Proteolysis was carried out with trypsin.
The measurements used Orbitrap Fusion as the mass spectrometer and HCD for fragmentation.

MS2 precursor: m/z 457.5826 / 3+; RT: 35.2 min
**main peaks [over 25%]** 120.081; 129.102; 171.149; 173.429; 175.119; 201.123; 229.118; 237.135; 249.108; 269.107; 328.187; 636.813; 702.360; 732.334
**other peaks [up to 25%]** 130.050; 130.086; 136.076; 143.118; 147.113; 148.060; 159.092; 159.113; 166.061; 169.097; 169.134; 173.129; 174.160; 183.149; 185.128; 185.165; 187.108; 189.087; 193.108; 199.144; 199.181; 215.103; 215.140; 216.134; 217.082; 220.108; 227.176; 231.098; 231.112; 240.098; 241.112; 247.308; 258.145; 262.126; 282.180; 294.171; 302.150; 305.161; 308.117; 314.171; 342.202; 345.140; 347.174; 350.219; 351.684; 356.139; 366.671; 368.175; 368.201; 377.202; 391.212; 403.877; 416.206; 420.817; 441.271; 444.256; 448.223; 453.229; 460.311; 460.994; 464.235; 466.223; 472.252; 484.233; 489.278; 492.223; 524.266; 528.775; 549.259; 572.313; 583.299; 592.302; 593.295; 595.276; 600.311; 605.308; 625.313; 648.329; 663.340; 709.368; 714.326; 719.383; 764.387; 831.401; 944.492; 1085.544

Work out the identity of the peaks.
171.149 (a2) | 328.187 (internal VDL) | 732.334 (y6) | 249.108 (y2) | 595.276 (y5) | 366.671 (y6^2+) | 368.175 (internal VHM) | 342.202 (internal DLI) | 831.401 (y7) | 484.233 (internal HMSK) | 464.235 (y4) | 148.060 (y1) | 199.144 (b2) | 350.219 (internal IVH) | 416.206 (y7^2+) | 377.202 (y3) | 347.174 (internal MSK) | 356.139 (internal HMS) | 231.098 (y2-18) | 441.271 (internal VDLI) | 314.171 (b3) | 714.326 (y6-18) | 944.492 (y8) | 130.050 (y1-18) | 448.223 (internal MSKT)

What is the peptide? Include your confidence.
VVDLIVHMSKTE (99%)